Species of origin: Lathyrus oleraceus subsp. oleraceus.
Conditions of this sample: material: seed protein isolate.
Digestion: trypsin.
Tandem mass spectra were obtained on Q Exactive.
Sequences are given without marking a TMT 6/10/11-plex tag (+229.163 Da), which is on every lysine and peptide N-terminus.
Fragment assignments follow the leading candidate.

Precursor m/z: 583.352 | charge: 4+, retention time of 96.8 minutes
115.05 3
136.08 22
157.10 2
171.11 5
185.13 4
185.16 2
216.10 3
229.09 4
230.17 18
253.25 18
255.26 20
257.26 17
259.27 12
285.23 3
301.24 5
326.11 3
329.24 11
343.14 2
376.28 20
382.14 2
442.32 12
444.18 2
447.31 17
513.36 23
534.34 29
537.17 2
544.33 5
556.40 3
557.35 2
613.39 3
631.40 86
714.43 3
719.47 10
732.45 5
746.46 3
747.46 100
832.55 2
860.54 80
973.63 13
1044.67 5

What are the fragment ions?
376.28 -> y1+ +K, 447.31 -> y2+ +A, 534.34 -> y3+ +S, 631.40 -> y4+ +P, 732.45 -> y5+ +T, 329.24 -> b1+ +V, 442.32 -> b2+ +I, 513.36 -> b3+ +A, 747.46 -> b5+ +AY, 860.54 -> b6+ +L, 973.63 -> b7+ +L, 1044.67 -> b8+ +A, 613.39 -> y4-H2O+, 714.43 -> y5-H2O+, 301.24 -> a1+, 719.47 -> a5+, 832.55 -> a6+, 115.05 -> int(GG), 171.11 -> int(AV), 185.13 -> int(IA), 216.10 -> int(NT), 229.09 -> int(NN), 343.14 -> int(GGNN), 136.08 -> imm Y, 230.17 -> tag ion

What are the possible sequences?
{"VIAAYLLAVLGGNNTPSAK": "99%"}

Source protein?
Uncharacterized protein (KIW84_062186, A0A9D5A5H5, Pisum sativum), residues 3 to 21.

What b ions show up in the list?
b1, b2, b3, b5, b6, b7 and b8.